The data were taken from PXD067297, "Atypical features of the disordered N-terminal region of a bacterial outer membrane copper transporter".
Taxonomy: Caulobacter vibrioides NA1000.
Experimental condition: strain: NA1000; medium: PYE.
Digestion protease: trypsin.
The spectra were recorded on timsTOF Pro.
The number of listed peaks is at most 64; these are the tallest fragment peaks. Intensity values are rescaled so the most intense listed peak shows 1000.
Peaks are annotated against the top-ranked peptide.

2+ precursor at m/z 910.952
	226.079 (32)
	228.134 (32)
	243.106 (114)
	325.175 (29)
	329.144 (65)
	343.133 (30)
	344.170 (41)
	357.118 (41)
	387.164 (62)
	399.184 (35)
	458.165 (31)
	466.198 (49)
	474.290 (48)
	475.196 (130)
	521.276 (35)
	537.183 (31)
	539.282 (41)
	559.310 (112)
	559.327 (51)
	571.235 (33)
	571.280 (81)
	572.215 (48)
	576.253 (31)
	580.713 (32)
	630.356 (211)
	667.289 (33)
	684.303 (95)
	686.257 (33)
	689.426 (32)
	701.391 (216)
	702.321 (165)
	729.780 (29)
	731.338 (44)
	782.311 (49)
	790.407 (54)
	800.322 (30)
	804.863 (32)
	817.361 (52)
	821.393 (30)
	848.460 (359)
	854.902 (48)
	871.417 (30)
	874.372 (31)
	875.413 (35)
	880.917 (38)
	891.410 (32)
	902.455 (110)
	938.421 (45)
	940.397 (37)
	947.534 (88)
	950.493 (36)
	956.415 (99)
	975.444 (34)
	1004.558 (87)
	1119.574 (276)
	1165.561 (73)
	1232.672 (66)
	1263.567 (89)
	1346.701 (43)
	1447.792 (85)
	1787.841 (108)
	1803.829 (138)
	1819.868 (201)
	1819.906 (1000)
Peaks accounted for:
559.327 y5
630.356 y6
701.391 y7
848.460 y8
947.534 y9
1004.558 y10
1119.574 y11
1232.672 y12
1346.701 y13
243.106 b2
475.196 b4
702.321 b6
817.361 b7
874.372 b8
226.079 b2-NH3
357.118 b3-NH3
458.165 b4-NH3
571.235 b5-H2O
572.215 b5-NH3
684.303 b6-H2O
800.322 b7-NH3
956.415 b9-NH3
902.455 p-NH3^2
228.134 internal-NL
Peptide call: NQMTNLDGVFAAGDIVR
Posterior probability: 99%
Modified residues: none; Chemical formula: C77H125N23O26S; Monoisotopic mass: 1819.8887 Da; Intensity explained: 44%; Bond coverage: 10 of 16; Neutral mass: 1819.889 Da; Order not shown by the fragments: N1-Q2, M3-T4, G13-R17